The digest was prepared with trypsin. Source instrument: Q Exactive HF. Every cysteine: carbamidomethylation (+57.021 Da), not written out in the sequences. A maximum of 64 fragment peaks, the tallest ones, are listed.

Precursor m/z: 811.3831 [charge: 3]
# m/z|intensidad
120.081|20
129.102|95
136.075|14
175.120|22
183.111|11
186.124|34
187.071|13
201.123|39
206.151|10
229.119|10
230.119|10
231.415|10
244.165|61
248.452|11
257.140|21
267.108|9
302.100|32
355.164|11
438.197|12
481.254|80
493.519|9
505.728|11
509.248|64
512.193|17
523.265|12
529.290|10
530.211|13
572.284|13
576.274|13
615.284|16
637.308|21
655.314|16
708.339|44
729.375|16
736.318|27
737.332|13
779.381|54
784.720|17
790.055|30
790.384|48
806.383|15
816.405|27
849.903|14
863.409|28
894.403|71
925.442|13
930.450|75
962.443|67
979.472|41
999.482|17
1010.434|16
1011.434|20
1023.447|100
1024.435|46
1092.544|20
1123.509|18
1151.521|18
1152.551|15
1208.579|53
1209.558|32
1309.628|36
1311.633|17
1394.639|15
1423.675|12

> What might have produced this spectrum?
(-17.03)-QM(+15.99)FHPEQLITGKEDAANNYAR - 98%

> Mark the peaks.
- y9, 1023.447
- y8, 894.403
- y7, 779.381
- y11, 1208.579
- p-CH4SO(3+) 13C, 790.384
- y6, 708.339
- y12, 1309.628
- p-CH4SO(3+), 790.055
- y1, 175.120
- y5, 637.308
- b8 13C, 1011.434
- F immonium, 120.081
- b9, 1123.509
- y10, 1151.521
- b8, 1010.434
- y12(2+), 655.314
- y20-NH3(2+), 1152.551
- Y immonium, 136.075
- y10(2+), 576.274
- y4, 523.265
- int(PEQ), 355.164
- b8(2+), 505.728

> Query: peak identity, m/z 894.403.
m/z 894.403 is identified as y8, representing the last 8 residues (DAANNYAR), charge 1+.